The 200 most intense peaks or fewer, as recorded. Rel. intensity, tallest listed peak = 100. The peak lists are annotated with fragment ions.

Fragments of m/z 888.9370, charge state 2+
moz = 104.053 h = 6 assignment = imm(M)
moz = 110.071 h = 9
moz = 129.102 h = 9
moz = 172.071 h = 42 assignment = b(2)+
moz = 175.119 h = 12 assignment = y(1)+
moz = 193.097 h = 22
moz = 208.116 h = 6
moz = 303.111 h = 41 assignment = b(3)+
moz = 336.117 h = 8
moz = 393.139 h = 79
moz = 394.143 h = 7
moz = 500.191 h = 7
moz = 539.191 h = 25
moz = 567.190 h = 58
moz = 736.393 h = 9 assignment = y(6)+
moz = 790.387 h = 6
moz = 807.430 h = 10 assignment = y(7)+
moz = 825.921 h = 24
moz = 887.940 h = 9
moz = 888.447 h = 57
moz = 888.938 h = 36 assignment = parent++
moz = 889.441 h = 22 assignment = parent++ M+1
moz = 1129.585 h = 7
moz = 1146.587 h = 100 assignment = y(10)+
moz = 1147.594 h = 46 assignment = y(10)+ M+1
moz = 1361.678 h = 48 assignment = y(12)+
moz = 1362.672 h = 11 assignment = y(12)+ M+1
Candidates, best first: {"GNMISQPNQASEVVFR": 0.90}
Chemical formula: C75H121N23O25S
Monoisotopic mass: 1775.8625 Da
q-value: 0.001
Neutral mass: 1775.859 Da
Residues the ladder does not order: G1-N2, S5-Q6, P7-Q9, S11-F15

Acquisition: Peptides were produced with trypsin as the protease. Peptides were fragmented with HCD and the spectra were recorded on Q Exactive.